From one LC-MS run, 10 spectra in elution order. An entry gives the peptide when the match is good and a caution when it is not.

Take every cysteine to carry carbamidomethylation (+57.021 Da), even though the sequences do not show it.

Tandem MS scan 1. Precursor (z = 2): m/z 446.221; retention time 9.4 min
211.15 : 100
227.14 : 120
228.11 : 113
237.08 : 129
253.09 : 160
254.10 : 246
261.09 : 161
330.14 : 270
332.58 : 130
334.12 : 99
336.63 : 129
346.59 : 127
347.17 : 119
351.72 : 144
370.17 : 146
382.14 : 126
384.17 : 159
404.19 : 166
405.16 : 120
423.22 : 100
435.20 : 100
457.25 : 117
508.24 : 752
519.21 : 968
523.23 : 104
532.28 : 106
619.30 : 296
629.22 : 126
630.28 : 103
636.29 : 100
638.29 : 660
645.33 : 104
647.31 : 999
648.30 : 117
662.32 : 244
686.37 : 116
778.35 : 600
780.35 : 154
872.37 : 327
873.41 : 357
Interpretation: LMKGDRGD (99%)
Modifications: none | Intensity explained: 34% | Residues the ladder does not order: G4-D5, R6-D8
Ions assigned: 647.31: y6; 519.21: y5; 778.35: y7; 330.14: y3-NH3; 347.17: y3; 457.25: internal KGDR; 630.28: y6-NH3

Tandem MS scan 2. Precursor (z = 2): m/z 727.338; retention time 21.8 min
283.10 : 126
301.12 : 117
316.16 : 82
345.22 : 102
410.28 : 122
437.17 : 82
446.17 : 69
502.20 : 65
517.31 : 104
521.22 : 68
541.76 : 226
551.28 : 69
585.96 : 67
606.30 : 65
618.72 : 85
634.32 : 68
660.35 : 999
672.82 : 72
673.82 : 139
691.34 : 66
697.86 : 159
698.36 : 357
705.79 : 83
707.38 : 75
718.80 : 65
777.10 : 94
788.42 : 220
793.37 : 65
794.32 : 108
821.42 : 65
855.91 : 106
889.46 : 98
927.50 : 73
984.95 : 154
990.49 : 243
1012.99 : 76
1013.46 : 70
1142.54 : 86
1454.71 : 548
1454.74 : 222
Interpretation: EGNYTTQPM(+15.99)AGLR (99%)
Modifications: oxidation on M9 | Intensity explained: 37% | Residues the ladder does not order: E1-G2, P8-A10, G11-R13
Ions assigned: 660.35: y6; 990.49: y9; 788.42: y7; 283.10: b3-H2O; 301.12: b3; 794.32: b7; 345.22: y3; 889.46: y8; 446.17: b4-H2O; 634.32: y11++

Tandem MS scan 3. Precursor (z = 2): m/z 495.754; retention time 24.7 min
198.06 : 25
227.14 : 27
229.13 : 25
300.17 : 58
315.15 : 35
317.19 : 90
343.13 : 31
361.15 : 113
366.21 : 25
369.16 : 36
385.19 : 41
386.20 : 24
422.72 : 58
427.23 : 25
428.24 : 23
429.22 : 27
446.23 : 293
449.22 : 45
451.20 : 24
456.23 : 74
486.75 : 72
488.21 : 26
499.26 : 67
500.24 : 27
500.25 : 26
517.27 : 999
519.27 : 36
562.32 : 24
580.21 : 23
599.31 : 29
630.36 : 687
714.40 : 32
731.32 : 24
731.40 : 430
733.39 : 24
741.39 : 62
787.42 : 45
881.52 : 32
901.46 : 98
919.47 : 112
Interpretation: AGMTLAEAAR (99%)
Modifications: none | Intensity explained: 79% | Residues the ladder does not order: G2-M3, A8-R10
Ions assigned: 517.27: y5; 630.36: y6; 731.40: y7; 446.23: y4; 361.15: b4; 919.47: y9; 901.46: y9-H2O; 317.19: y3; 456.23: b5-H2O; 486.75: precursor-H2O++; 499.26: y5-H2O; 300.17: y3-NH3; 422.72: y8-H2O++

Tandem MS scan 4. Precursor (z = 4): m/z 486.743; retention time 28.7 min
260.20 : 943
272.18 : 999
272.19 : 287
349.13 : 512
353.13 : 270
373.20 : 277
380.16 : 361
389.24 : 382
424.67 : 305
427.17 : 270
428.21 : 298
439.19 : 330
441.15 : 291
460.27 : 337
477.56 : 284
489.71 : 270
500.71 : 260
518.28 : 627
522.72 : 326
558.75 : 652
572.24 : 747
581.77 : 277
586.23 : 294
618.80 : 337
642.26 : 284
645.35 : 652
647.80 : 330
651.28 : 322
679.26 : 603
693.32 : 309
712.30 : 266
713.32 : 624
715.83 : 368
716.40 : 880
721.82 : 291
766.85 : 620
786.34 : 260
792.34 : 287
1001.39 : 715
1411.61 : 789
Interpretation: IWITHGHMDHAGGAAELK (90%)
Modifications: none | Intensity explained: 31% | Residues the ladder does not order: I1-T4, H5-G6, H7-H10, G12-A14, L17-K18
Ions assigned: 272.18: a2; 260.20: y2; 716.40: y8; 645.35: y7; 389.24: y3; 715.83: y14++; 460.27: y4; 618.80: y12++; 441.15: internal GHMD; 477.56: y14+++

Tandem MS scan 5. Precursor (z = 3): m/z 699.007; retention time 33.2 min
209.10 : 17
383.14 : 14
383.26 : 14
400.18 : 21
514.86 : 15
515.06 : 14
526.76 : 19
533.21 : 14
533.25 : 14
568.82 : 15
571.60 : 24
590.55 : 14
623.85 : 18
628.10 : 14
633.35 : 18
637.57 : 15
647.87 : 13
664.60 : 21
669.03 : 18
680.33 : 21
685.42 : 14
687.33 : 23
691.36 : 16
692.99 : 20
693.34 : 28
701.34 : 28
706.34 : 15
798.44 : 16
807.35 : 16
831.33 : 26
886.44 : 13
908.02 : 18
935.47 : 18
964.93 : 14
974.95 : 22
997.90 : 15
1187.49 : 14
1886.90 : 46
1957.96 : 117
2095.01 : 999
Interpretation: HADGSTFDEVTRLPTTYGK (90%)
Modifications: none | Intensity explained: 73% | Residues the ladder does not order: G4-D8, E9-G18
Ions assigned: 2095.01: precursor; 1957.96: y18; 1886.90: y17; 693.34: precursor-NH3+++; 831.33: b8; 974.95: b18++; 692.99: precursor-H2O+++; 623.85: y11-H2O++; 209.10: b2; 706.34: b13-H2O++; 886.44: y16++

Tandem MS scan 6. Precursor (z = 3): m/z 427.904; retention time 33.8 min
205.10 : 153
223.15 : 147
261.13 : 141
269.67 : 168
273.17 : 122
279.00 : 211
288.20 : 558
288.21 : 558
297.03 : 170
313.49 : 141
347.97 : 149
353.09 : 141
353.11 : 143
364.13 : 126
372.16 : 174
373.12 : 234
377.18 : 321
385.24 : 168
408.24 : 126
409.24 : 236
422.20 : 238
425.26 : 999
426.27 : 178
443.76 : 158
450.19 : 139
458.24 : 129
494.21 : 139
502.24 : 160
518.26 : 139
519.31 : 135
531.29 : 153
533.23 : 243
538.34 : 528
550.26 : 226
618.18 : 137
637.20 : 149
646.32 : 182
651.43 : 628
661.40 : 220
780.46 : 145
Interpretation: QNM(+15.99)LQLIHLR (80%)
Ions assigned: 425.26: y3; 651.43: y5; 288.20: y2; 538.34: y4; 373.12: b3-NH3; 269.67: y4++; 408.24: y3-NH3

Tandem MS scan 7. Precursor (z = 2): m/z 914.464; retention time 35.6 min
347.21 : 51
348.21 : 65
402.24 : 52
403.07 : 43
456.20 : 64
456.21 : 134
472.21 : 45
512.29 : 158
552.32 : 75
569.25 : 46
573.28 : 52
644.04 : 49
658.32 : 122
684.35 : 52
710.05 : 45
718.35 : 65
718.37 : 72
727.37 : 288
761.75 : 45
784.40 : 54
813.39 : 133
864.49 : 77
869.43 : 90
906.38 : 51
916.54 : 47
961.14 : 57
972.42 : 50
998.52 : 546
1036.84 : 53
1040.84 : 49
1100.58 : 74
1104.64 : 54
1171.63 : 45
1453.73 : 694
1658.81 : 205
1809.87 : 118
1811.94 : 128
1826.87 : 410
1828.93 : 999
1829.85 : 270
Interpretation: GLGFPADATPPTTEAVQR (60%)
Ions assigned: 1453.73: y14; 998.52: y9; 727.37: y14++; 658.32: b7; 718.37: y14-H2O++; 402.24: y3

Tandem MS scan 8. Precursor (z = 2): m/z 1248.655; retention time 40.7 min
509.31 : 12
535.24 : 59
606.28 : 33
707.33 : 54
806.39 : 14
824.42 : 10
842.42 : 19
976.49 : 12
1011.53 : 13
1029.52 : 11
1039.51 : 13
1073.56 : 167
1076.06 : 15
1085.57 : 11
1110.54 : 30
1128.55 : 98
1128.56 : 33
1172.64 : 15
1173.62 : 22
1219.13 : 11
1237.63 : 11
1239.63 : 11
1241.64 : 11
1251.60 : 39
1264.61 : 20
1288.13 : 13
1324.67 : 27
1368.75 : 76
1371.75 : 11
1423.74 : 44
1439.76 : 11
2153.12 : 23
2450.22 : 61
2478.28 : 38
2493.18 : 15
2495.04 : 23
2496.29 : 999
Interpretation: TLAGLAADESQAPVVPGLVTAGTDSR (90%)
Modifications: none | Intensity explained: 82% | Residues the ladder does not order: T1-E9, S10-Q11, P13-V14, G17-L18, G22-R26
Ions assigned: 2496.29: precursor; 1073.56: y11; 1128.55: b12; 1368.75: y14; 535.24: y5; 707.33: y7; 1423.74: b15; 606.28: y6; 1110.54: b12-H2O; 1324.67: b14; 842.42: b9; 1172.64: y12; 806.39: y8; 1039.51: b11-H2O; 509.31: b6-H2O; 976.49: y10; 1439.76: y15; 1239.63: precursor-H2O++; 824.42: b9-H2O

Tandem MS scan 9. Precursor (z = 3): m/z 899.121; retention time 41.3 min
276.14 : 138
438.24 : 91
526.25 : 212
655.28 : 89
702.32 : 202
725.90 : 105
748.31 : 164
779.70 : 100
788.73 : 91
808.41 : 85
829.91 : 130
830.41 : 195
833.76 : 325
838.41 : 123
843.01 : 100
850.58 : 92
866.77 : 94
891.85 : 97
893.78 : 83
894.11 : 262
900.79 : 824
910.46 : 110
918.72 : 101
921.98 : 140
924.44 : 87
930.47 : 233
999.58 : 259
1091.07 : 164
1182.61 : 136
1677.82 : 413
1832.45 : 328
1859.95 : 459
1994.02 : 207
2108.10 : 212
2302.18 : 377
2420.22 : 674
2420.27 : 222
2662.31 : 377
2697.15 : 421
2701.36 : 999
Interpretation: FQGPSANGM(+15.99)PELHNLSPSISVLLDR (60%)
Ions assigned: 2420.22: y23; 999.58: y9; 2108.10: y19; 1994.02: y18; 702.32: b7; 276.14: b2; 725.90: y13++

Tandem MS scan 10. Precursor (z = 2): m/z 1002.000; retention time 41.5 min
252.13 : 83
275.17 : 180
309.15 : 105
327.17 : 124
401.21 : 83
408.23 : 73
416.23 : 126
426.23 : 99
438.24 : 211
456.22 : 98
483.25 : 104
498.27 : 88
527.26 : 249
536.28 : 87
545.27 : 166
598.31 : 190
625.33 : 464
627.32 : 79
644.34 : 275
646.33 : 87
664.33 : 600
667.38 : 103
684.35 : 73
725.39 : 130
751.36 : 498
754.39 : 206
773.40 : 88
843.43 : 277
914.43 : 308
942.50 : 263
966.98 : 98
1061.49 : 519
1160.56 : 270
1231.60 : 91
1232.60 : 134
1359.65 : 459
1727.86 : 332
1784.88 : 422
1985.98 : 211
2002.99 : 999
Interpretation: AFGPATVGAAVFYSPEYAGK (98%)
Modifications: none | Intensity explained: 74% | Residues the ladder does not order: A1-F2, P4-T6, G8-A9, P15-E16, A18-K20
Ions assigned: 2002.99: precursor; 664.33: y6; 1061.49: y9; 751.36: y7; 1359.65: y13; 1784.88: y18; 1727.86: y17; 914.43: y8; 843.43: b10; 644.34: b7; 1160.56: y10; 942.50: b11; 527.26: b6-H2O; 438.24: y4; 754.39: b9-H2O; 275.17: y3; 545.27: b6; 1232.60: y11 13C; 327.17: internal GPAT; 426.23: internal PATVG; 1231.60: y11

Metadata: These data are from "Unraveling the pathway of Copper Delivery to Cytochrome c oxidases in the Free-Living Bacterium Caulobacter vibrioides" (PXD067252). The sample was taken from Caulobacter vibrioides NA1000. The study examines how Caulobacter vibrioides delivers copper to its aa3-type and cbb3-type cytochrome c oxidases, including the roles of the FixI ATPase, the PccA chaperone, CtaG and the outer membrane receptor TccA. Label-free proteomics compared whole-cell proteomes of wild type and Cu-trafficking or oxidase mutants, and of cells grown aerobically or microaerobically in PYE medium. Recorded for this sample: strain: NA1000; material: whole cells. Digest: trypsin. Tandem mass spectra were obtained on timsTOF Pro.